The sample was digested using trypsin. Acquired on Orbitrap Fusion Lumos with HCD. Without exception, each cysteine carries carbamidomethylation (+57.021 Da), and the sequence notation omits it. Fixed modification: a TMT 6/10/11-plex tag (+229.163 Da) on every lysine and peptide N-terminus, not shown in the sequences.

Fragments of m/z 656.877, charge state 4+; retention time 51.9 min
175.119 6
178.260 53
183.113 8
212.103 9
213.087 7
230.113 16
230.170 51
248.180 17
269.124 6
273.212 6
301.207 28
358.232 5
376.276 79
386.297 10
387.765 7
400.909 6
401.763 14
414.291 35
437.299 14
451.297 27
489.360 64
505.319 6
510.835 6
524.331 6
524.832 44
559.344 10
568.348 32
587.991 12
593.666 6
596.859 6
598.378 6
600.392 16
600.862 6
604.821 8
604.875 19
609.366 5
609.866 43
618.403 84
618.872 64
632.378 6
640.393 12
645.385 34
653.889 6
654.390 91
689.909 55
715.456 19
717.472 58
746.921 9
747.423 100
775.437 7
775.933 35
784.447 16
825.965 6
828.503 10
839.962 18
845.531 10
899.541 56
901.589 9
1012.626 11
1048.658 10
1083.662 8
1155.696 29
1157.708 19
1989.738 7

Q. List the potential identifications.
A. KSQVFSTAADGQTQVEIK
Probability: 0.99

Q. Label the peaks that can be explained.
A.
mz,ion
376.276,y1
489.360,y2
618.403,y3
717.472,y4
845.531,y5
401.763,b3²⁺
901.589,b4
451.297,b4²⁺
1048.658,b5
524.832,b5²⁺
568.348,b6²⁺
618.872,b7²⁺
654.390,b8²⁺
689.909,b9²⁺
747.423,b10²⁺
775.933,b11²⁺
839.962,b12²⁺
600.392,y3-H2O
828.503,y5-NH3
559.344,b6-H2O²⁺
609.866,b7-H2O²⁺
645.385,b8-H2O²⁺
212.103,int QT-H2O
230.113,int QT
230.170,tag ion
Another precursor seems to contribute: ALPSPIEK [z=2] - b2 414.291, y2 505.319, b4 598.378, y4 715.456, y6 899.541, y7 1012.626